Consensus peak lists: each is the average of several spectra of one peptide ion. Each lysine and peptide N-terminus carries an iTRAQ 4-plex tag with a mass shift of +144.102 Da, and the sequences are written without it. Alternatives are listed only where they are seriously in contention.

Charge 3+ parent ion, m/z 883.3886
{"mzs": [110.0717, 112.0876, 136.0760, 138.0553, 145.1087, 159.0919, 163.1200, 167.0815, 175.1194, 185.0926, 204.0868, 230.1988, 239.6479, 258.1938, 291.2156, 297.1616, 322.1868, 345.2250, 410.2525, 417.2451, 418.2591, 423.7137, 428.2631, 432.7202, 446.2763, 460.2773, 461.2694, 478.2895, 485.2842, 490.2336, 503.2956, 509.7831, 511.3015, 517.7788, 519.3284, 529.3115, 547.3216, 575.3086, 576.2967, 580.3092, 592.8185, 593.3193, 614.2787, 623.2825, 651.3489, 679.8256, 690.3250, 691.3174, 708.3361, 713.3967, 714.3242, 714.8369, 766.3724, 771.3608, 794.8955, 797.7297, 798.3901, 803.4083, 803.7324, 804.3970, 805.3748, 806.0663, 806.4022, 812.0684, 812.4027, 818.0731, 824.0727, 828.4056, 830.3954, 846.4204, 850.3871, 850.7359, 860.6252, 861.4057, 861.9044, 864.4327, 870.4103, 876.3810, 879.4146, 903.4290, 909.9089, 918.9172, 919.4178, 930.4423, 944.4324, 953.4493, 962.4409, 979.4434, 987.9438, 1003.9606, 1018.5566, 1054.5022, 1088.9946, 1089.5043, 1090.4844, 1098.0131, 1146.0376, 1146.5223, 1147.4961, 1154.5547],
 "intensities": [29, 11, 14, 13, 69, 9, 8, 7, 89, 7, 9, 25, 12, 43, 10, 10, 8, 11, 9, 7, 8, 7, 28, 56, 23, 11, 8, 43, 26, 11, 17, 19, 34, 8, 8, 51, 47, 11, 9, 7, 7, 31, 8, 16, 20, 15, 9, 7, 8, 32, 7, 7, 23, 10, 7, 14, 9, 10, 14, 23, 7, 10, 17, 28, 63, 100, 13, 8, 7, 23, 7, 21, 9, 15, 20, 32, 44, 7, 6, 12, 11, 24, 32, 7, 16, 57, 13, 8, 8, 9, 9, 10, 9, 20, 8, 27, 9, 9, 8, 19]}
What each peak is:
| m/z | ion |
|---|---|
| 175.1194 | y1 |
| 478.2895 | y3 |
| 239.6479 | y3^2+ |
| 593.3193 | y4 |
| 297.1616 | y4^2+ |
| 708.3361 | y5 |
| 864.4327 | y7 |
| 432.7202 | y7^2+ |
| 490.2336 | y8^2+ |
| 623.2825 | y10^2+ |
| 679.8256 | y11^2+ |
| 258.1938 | b1 |
| 345.2250 | b2 |
| 446.2763 | b3 |
| 547.3216 | b4 |
| 460.2773 | y3-18 |
| 575.3086 | y4-18 |
| 691.3174 | y5-17 |
| 846.4204 | y7-18 |
| 423.7137 | y7-18^2+ |
| 962.4409 | y8-17 |
| 1090.4844 | y9-18 |
| 614.2787 | y10-18^2+ |
| 771.3608 | y13-98^2+ |
| 870.4103 | y15-98^2+ |
| 428.2631 | b3-18 |
| 529.3115 | b4-18 |
| 713.3967 | b6-98 |
| 230.1988 | a1 |
| 519.3284 | a4 |
| 850.7359 | precursor-98^3+ |
| 110.0717 | imm. H |
| 112.0876 | imm. R-17 |
| 145.1087 | intact tag |
Candidate: LSTTPS[+79.9663]PTNS[+79.9663]LHEDGVDDFRR
Match probability: 95%
Other candidates: LSTTPS[+79.9663]PT[+79.9663]NSLHEDGVDDFRR (5%)
Modifications: phosphorylation on S6 and phosphorylation on S10 | Calculated mass: 2647.1438 Da | Share of listed intensity explained: 46% | Organism: Mus musculus | Residues whose order the peaks leave open: P5-S10, H12-E13, G15-V16, F19-R20

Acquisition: The analysed material came from Mus musculus. The data were collected using HCD fragmentation.